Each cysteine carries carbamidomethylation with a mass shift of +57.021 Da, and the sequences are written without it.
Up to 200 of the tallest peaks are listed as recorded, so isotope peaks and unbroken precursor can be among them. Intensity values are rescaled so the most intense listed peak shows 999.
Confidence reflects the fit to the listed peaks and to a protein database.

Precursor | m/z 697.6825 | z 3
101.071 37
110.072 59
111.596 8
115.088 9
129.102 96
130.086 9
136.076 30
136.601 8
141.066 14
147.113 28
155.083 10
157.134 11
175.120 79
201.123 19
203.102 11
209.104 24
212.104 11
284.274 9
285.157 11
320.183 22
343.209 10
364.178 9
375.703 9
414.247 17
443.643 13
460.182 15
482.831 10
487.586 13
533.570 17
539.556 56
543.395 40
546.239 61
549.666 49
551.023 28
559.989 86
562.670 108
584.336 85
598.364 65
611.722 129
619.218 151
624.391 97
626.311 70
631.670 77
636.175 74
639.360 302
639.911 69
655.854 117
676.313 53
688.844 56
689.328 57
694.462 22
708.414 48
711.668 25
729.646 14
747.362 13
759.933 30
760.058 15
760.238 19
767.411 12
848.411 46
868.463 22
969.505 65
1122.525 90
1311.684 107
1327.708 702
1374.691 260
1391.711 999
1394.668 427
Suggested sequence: HAATGNSAQGNLTTQPGAAPAR - 0.90
Modified residues: none | Theoretical neutral mass: 2090.0253 Da | Error: +0.2 ppm | Bond coverage: 8 of 21 | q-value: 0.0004 | From protein: CW-type domain-containing protein (Tb10.26.0180, Q389G9) | Protein positions: 556-577 | Residues whose order the peaks leave open: H1-A2, A3-L12, P16-A18, P20-A21
Annotated peaks: 639.360 is y7 | 1122.525 is b12 | 175.120 is y1 | 969.505 is y10 | 110.072 is immonium H | 101.071 is immonium Q | 209.104 is b2 | 868.463 is y9 | 320.183 is y7^2 | 414.247 is y4 | 767.411 is y8 | 343.209 is y3 | 375.703 is y8-17^2

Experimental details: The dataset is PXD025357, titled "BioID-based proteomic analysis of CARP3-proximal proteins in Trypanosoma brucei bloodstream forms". The sample was taken from Trypanosoma brucei. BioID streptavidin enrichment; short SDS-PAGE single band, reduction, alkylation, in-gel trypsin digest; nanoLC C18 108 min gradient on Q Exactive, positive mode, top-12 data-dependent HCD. Recorded for this sample: material: cells; time: bloodstream form. The proteins had been digested by trypsin. Instrument: Q Exactive. Peaks come from MaxQuant's processed lists, in which most multiply charged fragments are given as 1+.